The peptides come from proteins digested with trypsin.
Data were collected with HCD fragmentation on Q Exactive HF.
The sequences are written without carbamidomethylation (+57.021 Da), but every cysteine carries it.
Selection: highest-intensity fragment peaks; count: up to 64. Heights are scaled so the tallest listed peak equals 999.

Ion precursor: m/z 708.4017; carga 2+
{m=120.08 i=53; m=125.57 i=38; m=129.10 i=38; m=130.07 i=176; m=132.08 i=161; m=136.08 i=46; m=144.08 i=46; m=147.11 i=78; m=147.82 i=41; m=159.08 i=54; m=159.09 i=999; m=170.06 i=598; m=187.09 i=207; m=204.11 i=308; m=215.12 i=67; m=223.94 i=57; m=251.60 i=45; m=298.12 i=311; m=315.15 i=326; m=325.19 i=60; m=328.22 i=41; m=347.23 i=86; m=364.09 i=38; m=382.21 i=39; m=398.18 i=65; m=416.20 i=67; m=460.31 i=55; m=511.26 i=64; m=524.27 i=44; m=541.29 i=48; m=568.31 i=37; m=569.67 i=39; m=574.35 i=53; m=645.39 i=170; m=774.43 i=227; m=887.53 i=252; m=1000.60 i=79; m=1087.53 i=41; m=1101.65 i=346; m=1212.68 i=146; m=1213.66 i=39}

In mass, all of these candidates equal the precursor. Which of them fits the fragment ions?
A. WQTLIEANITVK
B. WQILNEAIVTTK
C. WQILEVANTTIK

A; WQTLIEANITVK. b and y ions matched: 11 for A, 3 for B and 3 for C.

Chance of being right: 99%
Peak identities: y1 (147.11) | y3 (347.23) | y4 (460.31) | y5 (574.35) | y6 (645.39) | y7 (774.43) | y8 (887.53) | y9 (1000.60) | y10 (1101.65) | b2 (315.15) | b3 (416.20) | y1-H2O (129.10) | y11-NH3 (1212.68) | b2-NH3 (298.12) | b3-H2O (398.18) | b4-H2O (511.26) | int TLI (328.22) | Imm-W (159.09)